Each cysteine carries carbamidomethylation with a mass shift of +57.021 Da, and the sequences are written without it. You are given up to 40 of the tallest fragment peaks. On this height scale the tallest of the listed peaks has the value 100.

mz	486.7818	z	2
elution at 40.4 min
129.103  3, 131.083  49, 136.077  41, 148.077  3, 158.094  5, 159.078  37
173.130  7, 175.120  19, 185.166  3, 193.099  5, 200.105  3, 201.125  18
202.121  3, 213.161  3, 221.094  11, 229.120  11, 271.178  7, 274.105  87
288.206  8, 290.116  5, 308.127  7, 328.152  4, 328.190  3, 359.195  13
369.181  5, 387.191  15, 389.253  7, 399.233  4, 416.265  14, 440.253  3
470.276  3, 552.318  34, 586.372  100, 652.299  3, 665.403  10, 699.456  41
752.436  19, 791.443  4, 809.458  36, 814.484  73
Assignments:
131.08: a2
158.09: y1-17
159.08: b2
175.12: y1
185.17: internal LV-28
200.11: internal AQ
201.13: internal DL-28
213.16: internal LV
229.12: internal DL
271.18: y2-17
274.11: b3
288.21: y2
328.19: internal DLV
359.20: a4
369.18: b4-18
387.19: b4
416.27: y3
470.28: y4-17
586.37: y5
699.46: y6
814.48: y7
Plausible peptides:
- SADLVAQLR [very high]
PTMs: none
Formula: C41H73N13O14
Monoisotopic mass: 971.5400 Da
Precursor mass error: +9.3 ppm
Share of listed intensity explained: 71%
From protein: T-complex protein 1 subunit beta (CCT2, P78371)
Protein positions: 458-466
Taxon: Homo sapiens
Precursor neutral mass: 971.549 Da
Order not fixed by the main ion series: S1-A2, V5-A6

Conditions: Species sampled: Homo sapiens. Fragmented by HCD.